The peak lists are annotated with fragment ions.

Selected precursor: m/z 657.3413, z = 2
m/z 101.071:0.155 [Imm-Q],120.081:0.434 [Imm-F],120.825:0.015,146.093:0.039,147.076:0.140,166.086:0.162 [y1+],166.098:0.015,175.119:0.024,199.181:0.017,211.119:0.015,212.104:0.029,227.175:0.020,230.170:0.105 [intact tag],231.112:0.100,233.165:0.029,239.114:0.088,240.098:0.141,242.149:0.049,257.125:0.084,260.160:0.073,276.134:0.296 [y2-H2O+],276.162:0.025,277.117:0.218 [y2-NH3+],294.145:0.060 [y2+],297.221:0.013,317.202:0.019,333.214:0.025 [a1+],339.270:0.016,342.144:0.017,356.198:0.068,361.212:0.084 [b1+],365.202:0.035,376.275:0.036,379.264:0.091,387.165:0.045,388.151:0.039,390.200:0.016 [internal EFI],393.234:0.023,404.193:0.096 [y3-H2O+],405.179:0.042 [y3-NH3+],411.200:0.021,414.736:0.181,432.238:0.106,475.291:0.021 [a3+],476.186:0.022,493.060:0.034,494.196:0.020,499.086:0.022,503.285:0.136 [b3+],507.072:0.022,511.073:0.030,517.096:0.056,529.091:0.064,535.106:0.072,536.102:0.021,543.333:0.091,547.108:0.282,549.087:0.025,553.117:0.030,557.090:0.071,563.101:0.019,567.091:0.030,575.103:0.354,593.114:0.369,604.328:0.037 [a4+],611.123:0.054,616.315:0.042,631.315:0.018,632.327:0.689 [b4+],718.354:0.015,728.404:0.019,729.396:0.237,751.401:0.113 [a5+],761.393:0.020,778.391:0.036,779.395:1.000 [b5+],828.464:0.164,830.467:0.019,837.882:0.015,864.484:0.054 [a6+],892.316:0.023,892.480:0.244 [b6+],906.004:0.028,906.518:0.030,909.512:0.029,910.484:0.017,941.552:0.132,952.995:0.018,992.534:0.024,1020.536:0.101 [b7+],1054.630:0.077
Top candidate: [TMT6plex]-MAAEFIQQF (confidence 0.99)
Mods: a TMT 6/10/11-plex tag on the N-terminus; From protein: Vesicle-fusing ATPase (Nsf, P46460); Location: 117-125; Taxon: Mus musculus; Peptide ends: one end was not made by the enzyme

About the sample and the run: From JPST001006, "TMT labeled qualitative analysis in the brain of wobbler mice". Species of origin: Mus musculus. Recorded for this sample: material: brain; tmt mix: wobbler and wild type; fraction: 12. Peptides were generated by digestion with trypsin. Run on Q Exactive.